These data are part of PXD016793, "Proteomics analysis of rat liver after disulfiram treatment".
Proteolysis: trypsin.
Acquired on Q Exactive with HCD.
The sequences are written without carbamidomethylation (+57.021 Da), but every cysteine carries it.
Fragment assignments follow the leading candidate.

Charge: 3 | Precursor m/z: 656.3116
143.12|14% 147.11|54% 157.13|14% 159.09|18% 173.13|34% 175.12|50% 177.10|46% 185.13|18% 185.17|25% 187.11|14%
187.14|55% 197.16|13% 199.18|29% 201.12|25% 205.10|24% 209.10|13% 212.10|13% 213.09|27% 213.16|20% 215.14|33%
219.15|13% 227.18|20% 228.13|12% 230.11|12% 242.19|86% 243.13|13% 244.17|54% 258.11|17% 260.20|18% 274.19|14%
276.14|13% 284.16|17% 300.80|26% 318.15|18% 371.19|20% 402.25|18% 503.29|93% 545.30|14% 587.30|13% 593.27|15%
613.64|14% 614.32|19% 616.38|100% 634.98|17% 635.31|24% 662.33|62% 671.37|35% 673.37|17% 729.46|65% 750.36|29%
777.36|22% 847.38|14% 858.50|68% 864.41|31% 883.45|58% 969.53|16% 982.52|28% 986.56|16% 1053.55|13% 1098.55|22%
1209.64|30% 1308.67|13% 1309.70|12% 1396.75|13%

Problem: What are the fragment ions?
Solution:
147.11,y1 +K
244.17,y2 +P
587.30,y5 +DDL
750.36,y6 +Y
864.41,y7 +N
205.10,b2 +GF
276.14,b3 +A
847.38,y7-NH3
177.10,a2
634.98,parent-CH4SO³⁺
635.31,parent-CH4SO³⁺ 13C

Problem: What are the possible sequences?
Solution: GFAVM(+15.99)ALAYYNYDDLPK, 0.99
Looks chimeric with: NSLKDLPDVQELITQVR, charge 3, m/z 656.70; its peaks: y1 175.12, y2 274.19, y3 402.25, y4 503.29, y5 616.38, b6 671.37, y6 729.46, y7 858.50, b8 883.45, b9 982.52, y8 986.56